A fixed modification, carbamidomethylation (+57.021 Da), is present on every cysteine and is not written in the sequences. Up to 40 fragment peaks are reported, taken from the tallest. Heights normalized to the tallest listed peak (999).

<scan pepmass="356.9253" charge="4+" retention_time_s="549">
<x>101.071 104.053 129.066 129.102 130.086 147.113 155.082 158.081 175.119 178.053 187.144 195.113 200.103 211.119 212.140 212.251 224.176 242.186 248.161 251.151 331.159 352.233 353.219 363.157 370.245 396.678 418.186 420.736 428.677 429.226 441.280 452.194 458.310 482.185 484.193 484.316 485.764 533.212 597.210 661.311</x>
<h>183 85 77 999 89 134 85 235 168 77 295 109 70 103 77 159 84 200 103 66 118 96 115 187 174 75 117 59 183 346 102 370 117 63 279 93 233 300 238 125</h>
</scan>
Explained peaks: {"175.12": "y1+ +R", "482.19": "y3+ +CM(+15.99)", "597.21": "y4+ +D", "363.16": "y5++ +K", "428.68": "y6++ +M", "242.19": "b2+ +KL", "370.25": "b3+ +Q", "441.28": "b4+ +A", "418.19": "y3-CH4SO+", "533.21": "y4-CH4SO+", "661.31": "y5-CH4SO+", "331.16": "y5-CH4SO++", "396.68": "y6-CH4SO++", "484.19": "y7-NH3++", "224.18": "b2-H2O+", "352.23": "b3-H2O+", "353.22": "b3-NH3+", "212.14": "b4-H2O++", "101.07": "immonium Q", "104.05": "immonium M"}
Top candidate: KLQAQMKDCM(+15.99)R (0.99)
Explained intensity: 44%; Backbone bonds with an ion: 8 of 10; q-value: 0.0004; Source protein: Myosin-9 (MYH9, P35579); Location: 1642-1652; Species: Homo sapiens

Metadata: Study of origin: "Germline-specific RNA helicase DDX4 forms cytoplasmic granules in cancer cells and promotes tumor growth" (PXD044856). The biological source of the sample is Homo sapiens. The study examines the germline-specific RNA helicase DDX4, which forms cytoplasmic ribonucleoprotein granules in tumors, and identifies its interacting proteins. DDX4 was immunoprecipitated in duplicate and compared with a control IgG immunoprecipitation, followed by LC-MS/MS. Experimental condition: treatment: control IgG immunoprecipitation; extract: immunoprecipitate. Digestion enzyme: trypsin. Precursors were fragmented using HCD; instrument: LTQ Orbitrap Elite.